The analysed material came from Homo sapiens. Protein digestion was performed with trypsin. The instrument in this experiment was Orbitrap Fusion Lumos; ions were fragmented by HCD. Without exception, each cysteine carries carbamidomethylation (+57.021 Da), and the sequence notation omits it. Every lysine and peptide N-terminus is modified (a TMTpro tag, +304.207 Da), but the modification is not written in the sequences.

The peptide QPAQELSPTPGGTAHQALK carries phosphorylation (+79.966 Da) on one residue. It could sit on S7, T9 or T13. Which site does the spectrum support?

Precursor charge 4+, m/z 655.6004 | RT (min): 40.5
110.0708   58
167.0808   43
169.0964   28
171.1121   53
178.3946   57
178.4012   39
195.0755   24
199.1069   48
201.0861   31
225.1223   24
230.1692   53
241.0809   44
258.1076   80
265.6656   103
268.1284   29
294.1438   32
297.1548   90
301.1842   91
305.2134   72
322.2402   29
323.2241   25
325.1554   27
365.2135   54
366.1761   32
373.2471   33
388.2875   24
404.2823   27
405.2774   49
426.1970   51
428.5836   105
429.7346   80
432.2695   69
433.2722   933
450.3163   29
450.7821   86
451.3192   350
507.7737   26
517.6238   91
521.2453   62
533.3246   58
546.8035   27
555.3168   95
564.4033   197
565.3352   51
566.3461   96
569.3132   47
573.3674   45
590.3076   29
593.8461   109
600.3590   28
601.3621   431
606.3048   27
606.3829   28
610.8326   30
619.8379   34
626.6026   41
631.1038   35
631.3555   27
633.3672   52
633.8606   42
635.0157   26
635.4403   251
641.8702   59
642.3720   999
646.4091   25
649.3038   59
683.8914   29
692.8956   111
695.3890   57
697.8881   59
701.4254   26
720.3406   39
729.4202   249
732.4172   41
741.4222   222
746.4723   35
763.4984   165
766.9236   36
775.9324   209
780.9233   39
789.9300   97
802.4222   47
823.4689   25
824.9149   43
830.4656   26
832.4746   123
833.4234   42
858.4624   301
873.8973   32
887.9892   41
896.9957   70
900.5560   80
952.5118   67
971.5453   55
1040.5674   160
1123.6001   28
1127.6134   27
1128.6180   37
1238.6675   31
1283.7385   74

Ion(s) y(11)++ at 692.8956 and y(12)++ at 741.4222: match for S7, no match for T9. Checked against y(10)++ at 642.3720, y(11)++ at 692.8956 and y(12)++ at 741.4222: S7 fits, no fit for T13. S7 bears the modification, and the peptide is QPAQELS[Phospho]PTPGGTAHQALK.

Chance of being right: 98%
Fragment annotation: [(451.3192, "y(1)+"), (564.4033, "y(2)+"), (635.4403, "y(3)+"), (763.4984, "y(4)+"), (900.5560, "y(5)+"), (450.7821, "y(5)++"), (565.3352, "y(8)++"), (593.8461, "y(9)++"), (1283.7385, "y(10)+"), (642.3720, "y(10)++"), (428.5836, "y(10)+++"), (692.8956, "y(11)++"), (741.4222, "y(12)++"), (824.9149, "y(13)++"), (433.2722, "b(1)+"), (601.3621, "b(3)+"), (729.4202, "b(4)+"), (858.4624, "b(5)+"), (971.5453, "b(6)+"), (746.4723, "y(4)-NH3+"), (633.3672, "y(10)-H2O++"), (633.8606, "y(10)-NH3++"), (683.8914, "y(11)-H2O++"), (732.4172, "y(12)-H2O++"), (775.9324, "y(13)-H3PO4++"), (832.4746, "y(14)-H3PO4++"), (896.9957, "y(15)-H3PO4++"), (1040.5674, "b(7)-H3PO4+"), (1238.6675, "b(9)-H3PO4+"), (405.2774, "a(1)+"), (573.3674, "a(3)+"), (701.4254, "a(4)+"), (830.4656, "a(5)+"), (631.1038, "precursor-H3PO4++++"), (169.0964, "PA internal"), (171.1121, "PT-CO internal"), (199.1069, "PT internal"), (258.1076, "QE internal"), (297.1548, "PAQ internal"), (426.1970, "PAQE internal"), (521.2453, "PGGTAH internal"), (110.0708, "immonium H"), (305.2134, "whole tag"), (631.3555, "precursor-H3PO4++++ isotope")]